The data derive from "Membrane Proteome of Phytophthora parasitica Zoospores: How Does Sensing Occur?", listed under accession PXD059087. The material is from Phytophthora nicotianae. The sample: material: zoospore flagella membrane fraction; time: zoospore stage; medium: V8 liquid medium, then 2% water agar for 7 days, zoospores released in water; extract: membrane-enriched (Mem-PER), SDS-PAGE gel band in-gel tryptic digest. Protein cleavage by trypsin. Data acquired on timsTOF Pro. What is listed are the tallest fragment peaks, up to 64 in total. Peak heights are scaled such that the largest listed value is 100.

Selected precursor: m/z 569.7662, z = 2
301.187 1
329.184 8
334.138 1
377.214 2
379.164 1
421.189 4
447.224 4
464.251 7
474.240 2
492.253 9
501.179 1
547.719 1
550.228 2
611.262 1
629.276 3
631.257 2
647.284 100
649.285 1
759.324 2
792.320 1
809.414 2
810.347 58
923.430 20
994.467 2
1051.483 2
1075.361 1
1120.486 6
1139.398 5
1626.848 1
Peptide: SGALYPEC(cam)NK (high)
Modifications: carbamidomethylation on C8
Chemical formula: C48H75N13O17S
Theoretical neutral mass: 1137.5125 Da
Cleavages seen: 7 of 9
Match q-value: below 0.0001
Measured neutral mass: 1137.518 Da
Residues whose order the peaks leave open: C8-K10
Peaks accounted for:
421.19	y3
550.23	y4
647.28	y5
810.35	y6
923.43	y7
994.47	y8
1051.48	y9
329.18	b4
492.25	b5
629.28	y5-H2O
792.32	y6-H2O
474.24	b5-H2O
301.19	a4
464.25	a5
501.18	int PEC(cam)N